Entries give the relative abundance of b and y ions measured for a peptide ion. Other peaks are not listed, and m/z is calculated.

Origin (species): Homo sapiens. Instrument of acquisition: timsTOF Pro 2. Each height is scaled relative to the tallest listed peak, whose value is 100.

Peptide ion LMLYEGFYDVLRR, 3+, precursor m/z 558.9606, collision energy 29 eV
245.132 35 b2
329.703 56 y5(2+)
444.304 33 y3
484.769 50 y7(2+)
513.280 81 y8(2+)
543.373 31 y4
577.801 96 y9(2+)
658.399 48 y5
659.333 100 y10(2+)
715.875 48 y11(2+)
781.395 54 y12(2+)
821.463 46 y6
1025.553 51 y8

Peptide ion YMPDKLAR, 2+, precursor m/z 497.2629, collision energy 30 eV
246.156 8 y2
359.240 14 y3
487.335 64 y4
602.362 58 y5
699.415 100 y6
819.407 1 b7
830.455 13 y7

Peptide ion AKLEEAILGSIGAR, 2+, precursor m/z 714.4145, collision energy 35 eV
246.156 24 y2
313.223 56 b3
416.262 75 y4
442.266 68 b4
503.294 34 y5
560.315 44 y6
571.309 54 b5
642.346 30 b6
673.399 99 y7
755.430 19 b7
786.483 41 y8
857.520 51 y9
868.514 100 b8
925.535 14 b9
986.563 11 y10
1115.605 33 y11
1125.651 16 b11
1228.690 30 y12